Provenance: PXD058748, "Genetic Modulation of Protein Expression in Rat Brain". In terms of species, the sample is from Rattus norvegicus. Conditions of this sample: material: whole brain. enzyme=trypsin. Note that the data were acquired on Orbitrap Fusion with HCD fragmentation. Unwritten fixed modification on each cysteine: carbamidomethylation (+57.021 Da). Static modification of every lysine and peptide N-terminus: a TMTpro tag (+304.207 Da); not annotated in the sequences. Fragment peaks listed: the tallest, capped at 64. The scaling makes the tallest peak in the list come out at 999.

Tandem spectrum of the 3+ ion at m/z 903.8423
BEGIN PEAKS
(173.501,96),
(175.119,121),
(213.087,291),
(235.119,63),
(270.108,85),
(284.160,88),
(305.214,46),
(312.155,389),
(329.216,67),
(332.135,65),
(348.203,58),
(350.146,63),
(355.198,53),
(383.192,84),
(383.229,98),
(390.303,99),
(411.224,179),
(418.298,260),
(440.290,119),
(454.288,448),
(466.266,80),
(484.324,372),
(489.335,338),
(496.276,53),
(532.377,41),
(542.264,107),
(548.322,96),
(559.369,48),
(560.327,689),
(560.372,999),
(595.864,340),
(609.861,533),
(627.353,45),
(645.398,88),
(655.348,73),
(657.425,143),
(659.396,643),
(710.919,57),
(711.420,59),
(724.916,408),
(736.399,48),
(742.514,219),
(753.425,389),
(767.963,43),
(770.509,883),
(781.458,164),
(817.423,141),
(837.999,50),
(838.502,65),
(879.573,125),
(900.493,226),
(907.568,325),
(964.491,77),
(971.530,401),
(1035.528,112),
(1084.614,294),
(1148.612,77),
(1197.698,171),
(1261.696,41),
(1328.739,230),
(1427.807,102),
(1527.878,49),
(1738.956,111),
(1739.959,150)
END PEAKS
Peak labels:
- 175.119: y1
- 548.322: y4
- 817.423: y7
- 964.491: y8
- 1035.528: y9
- 1148.612: y10
- 1261.696: y11
- 418.298: b1
- 489.335: b2
- 560.372: b3
- 657.425: b4
- 770.509: b5
- 907.568: b6
- 454.288: b6 2+
- 560.327: b8 2+
- 609.861: b9 2+
- 659.396: b10 2+
- 724.916: b11 2+
- 781.458: b12 2+
- 837.999: b13 2+
- 484.324: y4-CH4SO
- 753.425: y7-CH4SO
- 900.493: y8-CH4SO
- 971.530: y9-CH4SO
- 1084.614: y10-CH4SO
- 1197.698: y11-CH4SO
- 1328.739: y12-CH4SO
- 1427.807: y13-CH4SO
- 1738.956: y16-CH4SO
- 390.303: a1
- 532.377: a3
- 742.514: a5
- 879.573: a6
- 213.087: int. PD
- 235.119: int. HP
- 270.108: int. PGD
- 312.155: int. PDV
- 348.203: int. PIH
- 350.146: int. HPD
- 383.192: int. PGDI
- 411.224: int. PDVV
- 496.276: int. PGDIL
- 542.264: int. PDVVM
- 655.348: int. PDVVML
- 305.214: whole tag
- 838.502: b13 2+ 13C
- 1739.959: y16-CH4SO 13C
Peptide candidates:
1. LAAPIHPDVVMLIAFPGDILM(ox)R	near certain, 99%
Elemental formula: C119[13C]7H206N28[15N]2O31S2 | Intensity explained: 88% | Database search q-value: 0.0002 | Order not fixed by the main ion series: P7-D8, P16-D18, I19-M21